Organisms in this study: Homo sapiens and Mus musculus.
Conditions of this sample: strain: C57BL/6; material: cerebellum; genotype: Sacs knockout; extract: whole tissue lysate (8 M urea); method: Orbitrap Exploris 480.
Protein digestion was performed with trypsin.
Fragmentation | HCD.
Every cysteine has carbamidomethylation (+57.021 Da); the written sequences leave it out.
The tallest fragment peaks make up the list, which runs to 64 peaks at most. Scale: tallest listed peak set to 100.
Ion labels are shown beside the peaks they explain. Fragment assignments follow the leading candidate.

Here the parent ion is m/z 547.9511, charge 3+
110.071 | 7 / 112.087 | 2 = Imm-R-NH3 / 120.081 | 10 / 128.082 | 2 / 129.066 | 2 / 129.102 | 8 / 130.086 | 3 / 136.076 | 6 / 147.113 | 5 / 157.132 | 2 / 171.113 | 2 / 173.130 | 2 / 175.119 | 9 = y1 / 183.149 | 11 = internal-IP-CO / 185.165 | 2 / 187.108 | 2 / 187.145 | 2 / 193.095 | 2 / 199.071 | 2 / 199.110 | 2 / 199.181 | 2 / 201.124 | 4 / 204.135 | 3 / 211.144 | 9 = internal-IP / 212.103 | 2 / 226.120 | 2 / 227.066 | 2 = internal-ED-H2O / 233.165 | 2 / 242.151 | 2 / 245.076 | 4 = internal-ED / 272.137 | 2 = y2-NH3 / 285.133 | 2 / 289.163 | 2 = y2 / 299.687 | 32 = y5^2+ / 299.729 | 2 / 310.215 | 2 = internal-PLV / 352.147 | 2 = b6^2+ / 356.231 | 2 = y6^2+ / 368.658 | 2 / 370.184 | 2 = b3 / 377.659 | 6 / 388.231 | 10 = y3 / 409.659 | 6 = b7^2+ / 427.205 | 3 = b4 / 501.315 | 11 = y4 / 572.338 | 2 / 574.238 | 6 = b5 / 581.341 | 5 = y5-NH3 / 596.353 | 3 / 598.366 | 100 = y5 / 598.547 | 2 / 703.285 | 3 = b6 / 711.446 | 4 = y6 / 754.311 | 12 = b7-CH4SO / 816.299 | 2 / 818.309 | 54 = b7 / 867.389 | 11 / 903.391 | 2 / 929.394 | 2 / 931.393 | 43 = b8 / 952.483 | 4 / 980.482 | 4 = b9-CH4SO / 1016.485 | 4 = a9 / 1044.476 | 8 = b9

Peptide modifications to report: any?
Yes. Reportable: acetylation on the N-terminus and oxidation on M5.

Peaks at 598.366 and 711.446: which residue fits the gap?
For a gap of 113.080, the match is leucine or isoleucine (L/I), with residue mass 113.084.

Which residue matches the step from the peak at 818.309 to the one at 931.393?
The two peaks differ by 113.084; this matches leucine or isoleucine (L/I), residue mass 113.084.

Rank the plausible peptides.
(+42.01)-GNRGM(+15.99)EDLIPLVNR
Assignment confidence: almost certain

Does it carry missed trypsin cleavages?
1, located after R3.

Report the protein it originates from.
Dynamin-1 (DNM1, Q05193, Homo sapiens), residues 2 to 15 (shared; other genes: 1).

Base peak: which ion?
The peak at m/z 598.366 comes from y5, that is, the last 5 residues (PLVNR), charge 1+.

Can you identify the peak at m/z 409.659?
The peak at m/z 409.659 is the ion b7^2+, which here means the first 7 residues (GNRGMED), charge 2+.